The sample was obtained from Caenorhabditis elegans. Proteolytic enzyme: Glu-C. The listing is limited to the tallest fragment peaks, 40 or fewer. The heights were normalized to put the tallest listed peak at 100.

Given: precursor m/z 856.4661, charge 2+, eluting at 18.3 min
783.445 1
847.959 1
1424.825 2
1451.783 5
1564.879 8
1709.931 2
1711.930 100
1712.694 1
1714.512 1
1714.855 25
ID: TGKYVFGVKDTLAALE
Match confidence: toss-up, 60%
Observed mass: 1710.918 Da
Fragment ions: 847.959 [p-NH3²⁺], 1451.783 [b14], 1564.879 [b15], 1711.930 [p]